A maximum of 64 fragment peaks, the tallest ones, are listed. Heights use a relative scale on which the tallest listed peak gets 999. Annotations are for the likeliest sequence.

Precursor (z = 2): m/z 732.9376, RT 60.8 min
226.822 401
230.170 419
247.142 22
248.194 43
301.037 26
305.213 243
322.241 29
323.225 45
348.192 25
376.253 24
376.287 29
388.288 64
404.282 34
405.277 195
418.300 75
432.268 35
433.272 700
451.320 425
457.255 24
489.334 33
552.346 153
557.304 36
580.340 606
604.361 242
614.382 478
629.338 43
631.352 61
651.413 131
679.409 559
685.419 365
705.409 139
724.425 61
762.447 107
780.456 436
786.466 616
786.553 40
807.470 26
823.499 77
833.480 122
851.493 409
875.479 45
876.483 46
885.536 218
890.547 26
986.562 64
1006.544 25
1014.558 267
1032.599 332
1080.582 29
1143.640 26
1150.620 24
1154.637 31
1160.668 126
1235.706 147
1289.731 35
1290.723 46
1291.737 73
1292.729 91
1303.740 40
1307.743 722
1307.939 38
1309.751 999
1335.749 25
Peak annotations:
* 451.320 = y1 +K[TMTpro]
* 614.382 = y2 +Y
* 685.419 = y3 +A
* 786.466 = y4 +T
* 885.536 = y5 +V
* 1032.599 = y6 +F
* 433.272 = b1 +[TMTpro]-Q
* 580.340 = b2 +F
* 679.409 = b3 +V
* 780.456 = b4 +T
* 851.493 = b5 +A
* 1014.558 = b6 +Y
* 762.447 = b4-18
* 833.480 = b5-18
* 405.277 = a1
* 552.346 = a2
* 651.413 = a3
* 823.499 = a5
* 986.562 = a6
* 724.425 = precursor-17^2
* 247.142 = internal FV
* 348.192 = internal FVT
* 305.213 = tag ion
Call: [TMTpro]-QFVTAYK[TMTpro] (99%)
Modified residues: a TMTpro tag on the N-terminus and a TMTpro tag on K7; Calculated monoisotopic mass: 1463.8633 Da; Explained intensity: 60%; Backbone bonds with an ion: 6 of 6; Source protein: EcxA zinc-binding domain-containing protein (Bd3137, Q6MIL8); Protein positions: 123-129; Protein's organism: Bdellovibrio bacteriovorus; Order not fixed by the main ion series: none

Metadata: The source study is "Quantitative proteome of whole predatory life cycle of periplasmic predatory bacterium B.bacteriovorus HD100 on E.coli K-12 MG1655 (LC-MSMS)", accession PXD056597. Species: Bdellovibrio bacteriovorus HD100. Conditions of this sample: strain: HD100 and K-12 MG1655; material: cell pellet; genotype: wild type; medium: Ca/HEPES buffer. Protein digestion was performed with trypsin. Spectrometer: Orbitrap Fusion Lumos.